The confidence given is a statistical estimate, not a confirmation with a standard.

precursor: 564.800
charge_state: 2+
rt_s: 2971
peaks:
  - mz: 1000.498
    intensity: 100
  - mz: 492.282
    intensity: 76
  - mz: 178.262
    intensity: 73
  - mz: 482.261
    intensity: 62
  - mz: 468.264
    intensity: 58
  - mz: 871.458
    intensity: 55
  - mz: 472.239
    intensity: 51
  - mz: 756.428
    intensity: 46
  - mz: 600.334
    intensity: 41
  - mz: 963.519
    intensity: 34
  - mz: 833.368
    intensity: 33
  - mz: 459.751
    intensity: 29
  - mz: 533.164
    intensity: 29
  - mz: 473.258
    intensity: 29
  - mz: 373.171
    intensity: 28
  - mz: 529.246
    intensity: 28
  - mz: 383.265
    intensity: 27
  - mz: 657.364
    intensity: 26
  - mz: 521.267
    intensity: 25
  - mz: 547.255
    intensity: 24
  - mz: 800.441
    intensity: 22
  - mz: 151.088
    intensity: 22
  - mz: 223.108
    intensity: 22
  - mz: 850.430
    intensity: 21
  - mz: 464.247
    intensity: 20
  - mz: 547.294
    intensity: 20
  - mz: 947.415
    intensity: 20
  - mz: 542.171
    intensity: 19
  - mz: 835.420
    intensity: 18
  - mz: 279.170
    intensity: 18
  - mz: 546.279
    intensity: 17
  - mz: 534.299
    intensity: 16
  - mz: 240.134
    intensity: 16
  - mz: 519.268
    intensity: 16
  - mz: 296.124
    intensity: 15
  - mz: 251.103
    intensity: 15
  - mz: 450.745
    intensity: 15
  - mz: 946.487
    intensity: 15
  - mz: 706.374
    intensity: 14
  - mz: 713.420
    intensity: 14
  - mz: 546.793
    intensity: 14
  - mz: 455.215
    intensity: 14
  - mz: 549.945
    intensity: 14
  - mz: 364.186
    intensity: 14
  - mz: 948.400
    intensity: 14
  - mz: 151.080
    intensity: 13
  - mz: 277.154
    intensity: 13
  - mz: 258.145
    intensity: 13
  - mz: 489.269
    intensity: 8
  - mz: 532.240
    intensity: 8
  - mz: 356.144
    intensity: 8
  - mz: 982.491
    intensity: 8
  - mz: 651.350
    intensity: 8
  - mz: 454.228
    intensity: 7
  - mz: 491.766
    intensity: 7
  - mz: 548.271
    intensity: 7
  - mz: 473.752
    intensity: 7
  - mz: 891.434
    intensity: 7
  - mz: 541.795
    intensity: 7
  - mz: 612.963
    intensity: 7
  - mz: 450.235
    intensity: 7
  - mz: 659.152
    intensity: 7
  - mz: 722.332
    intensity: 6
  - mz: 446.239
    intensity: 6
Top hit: KEDVKSYLF (confidence 99%)
Modified residues: none; Chemical formula: C53H81N11O16; Calculated monoisotopic mass: 1127.5863 Da; Explained intensity: 51%; Species: Homo sapiens; Neutral mass: 1127.585 Da; Order not fixed by the main ion series: S6-Y7
Peak assignments: {"y2 +LF": 279.170, "y5 +KSY": 657.364, "y6 +V": 756.428, "y7 +D": 871.458, "y8 +E": 1000.498, "b2 +KE": 258.145, "b3 +D": 373.171, "b4 +V": 472.239, "b5 +K": 600.334, "b7 +SY": 850.430, "b8 +L": 963.519, "b8++": 482.261, "y8-H2O": 982.491, "b2-H2O": 240.134, "b3-NH3": 356.144, "b4-H2O": 454.228, "b4-NH3": 455.215, "b8-NH3": 946.487, "b8-H2O++": 473.258, "b8-NH3++": 473.752, "int. SY-CO": 223.108, "int. SY": 251.103, "int. YL": 277.154, "int. SYL": 364.186, "int. KSYL": 492.282}

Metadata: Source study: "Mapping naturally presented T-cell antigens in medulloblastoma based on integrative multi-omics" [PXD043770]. The sample under study is from Homo sapiens. Experimental condition: material: brain tumor tissue; clinical group: medulloblastoma; extract: HLA class I immunoprecipitation (W6/32). These peptides were analyzed without prior protease digestion. Recorded with CID fragmentation (instrument: Orbitrap Fusion Lumos).